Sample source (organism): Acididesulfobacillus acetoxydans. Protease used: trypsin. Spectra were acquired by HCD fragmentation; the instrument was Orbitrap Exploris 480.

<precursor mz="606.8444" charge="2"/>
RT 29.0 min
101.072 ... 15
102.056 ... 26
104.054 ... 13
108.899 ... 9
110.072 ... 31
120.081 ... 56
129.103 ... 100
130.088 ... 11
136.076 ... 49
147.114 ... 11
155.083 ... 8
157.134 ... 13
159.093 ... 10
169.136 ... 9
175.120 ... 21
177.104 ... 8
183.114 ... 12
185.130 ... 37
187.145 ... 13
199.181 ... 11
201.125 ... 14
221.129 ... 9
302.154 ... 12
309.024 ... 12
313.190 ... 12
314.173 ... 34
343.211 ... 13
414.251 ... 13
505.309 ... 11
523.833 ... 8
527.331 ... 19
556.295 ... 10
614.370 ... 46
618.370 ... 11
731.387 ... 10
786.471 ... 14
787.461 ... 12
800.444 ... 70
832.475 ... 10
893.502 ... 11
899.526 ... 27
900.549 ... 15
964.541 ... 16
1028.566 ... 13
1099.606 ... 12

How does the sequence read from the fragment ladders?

With m/z 606.8444 and charge 2+, the precursor has a neutral mass of 1211.674 Da.

y series, C-terminal end first, starting from the mass of water plus a proton (19.018):
y1 175.120: +156.102 = R
y3 343.211: +168.091 = a gap, perhaps A + P
y4 414.251: +71.040 = A
y5 527.331: +113.080 = L/I
y6 614.370: +87.039 = S
y7 800.444: +186.074 = W
y8 899.526: +99.082 = V
y9 1028.566: +129.040 = E
y10 1099.606: +71.040 = A
Beyond the last y ion, up to the whole peptide (MH+): 113.08 = L/I

b series from the N-terminal end, starting value H+ (1.007):
b2 185.130: +184.123 = a gap, perhaps A + L/I
b3 314.173: +129.043 = E

The steps fix LAEVWSLA[168.091]R, where a mass stands for residues that they leave open. I and L are not distinguished.

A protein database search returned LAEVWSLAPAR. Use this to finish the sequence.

168.091: PA, 168.090 by calculation
Total: 1211.666 Da calculated, 1211.674 Da from the precursor.

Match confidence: 0.99
Annotation:
102.056: imm E
157.134: a2
159.093: imm W
175.120: y1
185.130: b2
314.173: b3
343.211: y3
414.251: y4
527.331: y5
614.370: y6
800.444: y7
899.526: y8
1028.566: y9
1099.606: y10